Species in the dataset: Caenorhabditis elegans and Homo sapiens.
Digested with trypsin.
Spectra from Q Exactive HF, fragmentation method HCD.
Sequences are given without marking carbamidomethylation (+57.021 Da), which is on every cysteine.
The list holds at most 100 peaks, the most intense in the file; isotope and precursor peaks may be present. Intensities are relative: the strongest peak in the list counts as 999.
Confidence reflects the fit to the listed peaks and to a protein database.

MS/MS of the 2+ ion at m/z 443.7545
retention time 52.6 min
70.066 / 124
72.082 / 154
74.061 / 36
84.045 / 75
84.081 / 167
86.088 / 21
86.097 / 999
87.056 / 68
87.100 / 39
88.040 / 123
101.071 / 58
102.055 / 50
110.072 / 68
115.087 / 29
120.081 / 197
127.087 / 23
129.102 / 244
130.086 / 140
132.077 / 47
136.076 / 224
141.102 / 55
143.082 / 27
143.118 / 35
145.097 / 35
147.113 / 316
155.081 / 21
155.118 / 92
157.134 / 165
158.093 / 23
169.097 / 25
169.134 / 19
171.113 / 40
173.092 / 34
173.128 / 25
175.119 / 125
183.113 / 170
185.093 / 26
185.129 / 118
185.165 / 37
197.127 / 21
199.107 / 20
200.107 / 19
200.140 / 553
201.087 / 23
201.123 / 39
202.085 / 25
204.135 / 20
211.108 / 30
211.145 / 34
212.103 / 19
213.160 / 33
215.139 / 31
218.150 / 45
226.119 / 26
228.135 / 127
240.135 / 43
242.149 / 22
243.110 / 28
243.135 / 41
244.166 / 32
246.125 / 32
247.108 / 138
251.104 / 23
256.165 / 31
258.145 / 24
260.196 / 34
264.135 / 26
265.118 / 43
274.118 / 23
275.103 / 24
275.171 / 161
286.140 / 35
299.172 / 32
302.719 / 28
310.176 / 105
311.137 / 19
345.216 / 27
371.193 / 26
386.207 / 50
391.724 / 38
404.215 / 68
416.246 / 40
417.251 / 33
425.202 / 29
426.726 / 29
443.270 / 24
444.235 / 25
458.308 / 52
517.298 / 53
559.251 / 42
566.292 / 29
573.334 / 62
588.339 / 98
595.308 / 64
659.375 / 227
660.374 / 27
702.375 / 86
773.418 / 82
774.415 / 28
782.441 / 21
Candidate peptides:
- NLAALEGAK	99%
Modifications: none
Protein's organism: Caenorhabditis elegans
Order not fixed by the main ion series: N1-L2
Explained peaks: E-H2O immonium 84.045 | K-NH3 immonium 84.081 | L/I immonium 86.097 | a1 87.056 | L/I immonium M+1 87.100 | E immonium 102.055 | int. AA-CO 115.087 | y1-H2O 129.102 | y1-NH3 130.086 | int. AA 143.082 | y1 147.113 | int. LA-CO 157.134 | int. LA 185.129 | a2 200.140 | y2-NH3 201.123 | b2-NH3 211.108 | int. LE-CO 215.139 | y2 218.150 | b2 228.135 | int. LE 243.135 | int. LAA 256.165 | y3-NH3 258.145 | y3 275.171 | b3 299.172 | int. ALEG 371.193 | y4-H2O 386.207 | y4 404.215 | y5 517.298 | y6 588.339 | b6-NH3 595.308 | y7 659.375 | y7 M+1 660.374